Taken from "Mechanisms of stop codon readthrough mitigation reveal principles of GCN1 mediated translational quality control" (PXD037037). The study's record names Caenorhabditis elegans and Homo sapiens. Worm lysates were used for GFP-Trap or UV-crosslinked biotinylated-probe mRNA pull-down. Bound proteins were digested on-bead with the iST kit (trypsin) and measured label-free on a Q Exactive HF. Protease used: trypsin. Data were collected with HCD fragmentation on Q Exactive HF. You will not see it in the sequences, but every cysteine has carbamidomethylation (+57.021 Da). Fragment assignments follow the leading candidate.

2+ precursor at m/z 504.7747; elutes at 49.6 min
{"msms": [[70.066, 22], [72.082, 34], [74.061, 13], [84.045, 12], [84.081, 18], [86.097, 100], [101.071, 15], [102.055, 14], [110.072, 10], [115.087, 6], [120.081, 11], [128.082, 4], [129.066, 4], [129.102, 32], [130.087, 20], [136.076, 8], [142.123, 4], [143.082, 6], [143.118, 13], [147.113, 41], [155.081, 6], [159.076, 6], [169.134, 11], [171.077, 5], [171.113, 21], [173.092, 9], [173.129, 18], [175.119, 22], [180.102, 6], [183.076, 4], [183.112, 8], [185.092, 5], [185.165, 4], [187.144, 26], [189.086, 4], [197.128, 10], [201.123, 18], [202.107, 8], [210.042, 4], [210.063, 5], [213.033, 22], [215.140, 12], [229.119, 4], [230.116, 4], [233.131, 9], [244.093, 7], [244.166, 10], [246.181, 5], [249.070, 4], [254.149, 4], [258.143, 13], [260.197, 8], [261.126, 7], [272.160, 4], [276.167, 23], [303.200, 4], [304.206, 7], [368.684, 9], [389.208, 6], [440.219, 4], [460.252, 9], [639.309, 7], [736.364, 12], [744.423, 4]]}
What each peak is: imm T (74.061); imm Q-NH3 (84.045); imm K-NH3 (84.081); imm L/I (86.097); imm Q (101.071); y1-H2O (129.102); y1-NH3 (130.087); y1 (147.113); a2 (173.129); b2-H2O (183.112); b2 (201.123); a3 (244.166); b3-H2O (254.149); b3 (272.160); y7-CH4SO (744.423)
Best match: LSATQLTM(ox)K
Chance of being right: 90%
Molecular formula: C42H77N11O15S | Theoretical neutral mass: 1007.5321 Da | Precursor mass error: +2.7 ppm | Matched intensity: 40% | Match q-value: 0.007 | Protein match: Mitochondrial glutamate carrier 1 (slc-25a18.1, Q93540) | Residues: 156-164 | Species: Caenorhabditis elegans | Stretches of unproven order: L1-S2, T4-M8